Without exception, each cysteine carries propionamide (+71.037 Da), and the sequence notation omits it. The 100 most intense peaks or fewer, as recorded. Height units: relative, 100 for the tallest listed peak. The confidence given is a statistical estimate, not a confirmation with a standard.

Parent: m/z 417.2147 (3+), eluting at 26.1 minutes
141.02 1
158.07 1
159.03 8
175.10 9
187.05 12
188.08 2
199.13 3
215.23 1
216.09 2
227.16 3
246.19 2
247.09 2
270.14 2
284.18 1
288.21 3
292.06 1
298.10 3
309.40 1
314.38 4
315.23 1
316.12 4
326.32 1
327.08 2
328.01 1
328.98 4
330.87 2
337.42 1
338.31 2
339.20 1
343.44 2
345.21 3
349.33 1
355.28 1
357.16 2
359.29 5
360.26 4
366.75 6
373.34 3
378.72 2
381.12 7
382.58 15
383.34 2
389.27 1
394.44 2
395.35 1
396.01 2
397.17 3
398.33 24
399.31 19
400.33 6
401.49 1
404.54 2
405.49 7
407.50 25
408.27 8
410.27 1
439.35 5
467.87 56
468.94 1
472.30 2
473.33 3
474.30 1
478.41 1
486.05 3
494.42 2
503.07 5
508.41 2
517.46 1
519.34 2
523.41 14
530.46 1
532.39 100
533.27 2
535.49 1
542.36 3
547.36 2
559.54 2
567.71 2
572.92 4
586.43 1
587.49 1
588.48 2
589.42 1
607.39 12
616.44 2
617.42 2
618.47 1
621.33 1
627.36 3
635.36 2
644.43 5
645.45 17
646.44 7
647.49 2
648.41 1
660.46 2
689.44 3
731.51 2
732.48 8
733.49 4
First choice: DAEGIHPANLGR, high
Elemental formula: C52H84N18O18 | Calculated mass: 1248.6211 Da | Cleavages seen: 7 of 11 | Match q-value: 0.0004
Interpreted peaks:
m/z 159.03: a2
m/z 175.10: y1
m/z 187.05: b2
m/z 298.10: b3-H2O
m/z 316.12: b3
m/z 345.21: y3
m/z 382.58: y7++
m/z 439.35: y8++
m/z 467.87: y9++
m/z 523.41: y10-H2O++
m/z 532.39: y10++
m/z 627.36: y6

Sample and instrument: Sample conditions: run type: fraction series; organism: Methanosaeta and Candidatus Velamenicoccus archaeovorus (enrichment culture); material: cells; medium: methanogenic medium with limonene as carbon source; extract: 10 000 S pellet (10kS cells); fraction: gel slice 04. Proteins were subjected to digestion with trypsin. Mass spectrometer: LTQ Orbitrap Velos. Fragmentation method: CID. Fragments were measured at unit resolution, so match them within 0.5 m/z.